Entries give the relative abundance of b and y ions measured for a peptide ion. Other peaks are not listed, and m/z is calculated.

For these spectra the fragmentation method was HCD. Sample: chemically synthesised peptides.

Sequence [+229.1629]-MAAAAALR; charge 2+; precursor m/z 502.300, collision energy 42
175.119(1.000)(y1) 288.203(0.090)(y2) 359.240(0.050)(y3) 361.211(0.250)(b1) 430.277(0.030)(y4)
432.248(0.180)(b2) 501.314(0.050)(y5) 503.285(0.330)(b3) 572.352(0.080)(y6) 574.322(0.580)(b4)
643.389(0.240)(y7) 645.359(0.640)(b5) 716.396(0.320)(b6)

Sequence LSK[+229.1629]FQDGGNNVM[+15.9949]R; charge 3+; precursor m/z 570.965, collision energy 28
175.119(0.143)(y1) 201.123(0.214)(b2) 279.694(0.071)(b3^2) 322.154(0.107)(y2) 353.228(0.107)(b4^2)
382.179(0.036)(y7^2) 417.258(0.322)(b5^2) 421.223(0.107)(y3) 439.693(0.036)(y8^2) 474.771(0.357)(b6^2)
503.722(0.071)(y9^2) 535.266(0.143)(y4) 558.381(0.929)(b3) 577.256(0.107)(y10^2) 588.814(0.036)(b9^2)
645.836(0.071)(b10^2) 649.309(0.107)(y5) 705.450(0.322)(b4) 706.330(0.179)(y6) 755.885(0.286)(y11^2)
763.352(0.607)(y7) 799.401(0.214)(y12^2) 833.508(0.071)(b5) 878.378(1.000)(y8) 1006.437(0.143)(y9)

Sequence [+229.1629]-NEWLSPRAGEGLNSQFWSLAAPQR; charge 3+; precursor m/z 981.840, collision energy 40
175.119(1.000)(y1) 344.213(0.544)(b1) 400.230(0.709)(y3) 471.267(0.418)(y4) 473.256(0.848)(b2)
542.305(0.329)(y5) 655.389(0.253)(y6) 659.335(0.709)(b3) 685.357(0.228)(b10^2) 713.867(0.127)(b11^2)
742.421(0.785)(y7) 770.409(0.190)(b12^2) 772.419(0.772)(b4) 859.451(0.734)(b5) 870.947(0.253)(b14^2)
928.500(0.785)(y8) 934.976(0.861)(b15^2) 994.508(0.279)(y18^2) 1008.510(0.392)(b16^2) 1043.035(0.266)(y19^2)
1075.568(0.583)(y9) 1086.551(0.190)(y20^2) 1101.550(0.215)(b17^2) 1145.066(0.215)(b18^2) 1203.627(0.215)(y10)
1236.133(0.203)(y22^2) 1290.659(0.291)(y11) 1404.702(0.266)(y12) 1574.807(0.228)(y14)

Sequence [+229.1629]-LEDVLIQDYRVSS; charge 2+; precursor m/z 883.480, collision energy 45
193.082(0.040)(y2) 343.254(0.190)(b1) 448.251(0.050)(y4) 472.297(0.150)(b2) 484.246(0.010)(y8^2)
587.324(1.000)(b3) 611.315(0.560)(y5) 686.392(0.450)(b4) 726.342(0.020)(y6) 799.476(0.340)(b5)
854.400(0.010)(y7) 912.560(0.060)(b6) 967.484(0.010)(y8) 1040.619(0.010)(b7) 1080.568(0.010)(y9)
1155.646(0.020)(b8) 1179.637(0.050)(y10)

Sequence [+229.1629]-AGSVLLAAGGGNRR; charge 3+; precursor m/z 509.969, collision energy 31
175.119(0.210)(y1) 251.646(0.010)(y4^2) 280.157(0.040)(y5^2) 301.207(0.040)(b1) 308.667(0.080)(y6^2)
331.220(0.010)(y2) 344.186(0.140)(y7^2) 379.704(0.180)(y8^2) 436.246(0.110)(y9^2) 445.261(0.090)(b3)
492.789(0.050)(y10^2) 502.284(0.020)(y4) 544.329(0.570)(b4) 559.306(0.050)(y5) 585.839(0.020)(y12^2)
614.349(0.120)(y13^2) 616.327(0.210)(y6) 657.413(1.000)(b5) 677.394(0.230)(b13^2) 758.402(0.170)(y8)
770.497(0.270)(b6) 841.534(0.120)(b7) 871.486(0.050)(y9) 912.572(0.030)(b8)